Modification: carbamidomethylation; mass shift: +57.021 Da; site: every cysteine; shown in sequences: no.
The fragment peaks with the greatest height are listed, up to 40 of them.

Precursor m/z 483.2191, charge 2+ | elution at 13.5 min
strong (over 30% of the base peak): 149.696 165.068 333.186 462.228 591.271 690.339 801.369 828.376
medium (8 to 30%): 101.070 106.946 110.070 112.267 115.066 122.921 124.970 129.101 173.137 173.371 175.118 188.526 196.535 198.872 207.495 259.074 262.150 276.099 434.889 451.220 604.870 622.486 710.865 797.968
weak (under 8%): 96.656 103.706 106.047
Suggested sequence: M(ox)QVEEASR
P(correct): 99%
Elemental formula: C37H64N12O16S | Matched intensity: 54% | Measured neutral mass: 964.424 Da | Stretches of unproven order: M1-Q2
Peaks accounted for:
Q immonium: 101.070
y1: 175.118
b2-NH3: 259.074
y2: 262.150
b2: 276.099
y3: 333.186
prec-CH4SO++: 451.220
y4: 462.228
y5: 591.271
y6: 690.339
y7-NH3: 801.369

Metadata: Digestion enzyme: trypsin. The fragmentation method was HCD, and the measurements were made on Orbitrap Fusion Lumos.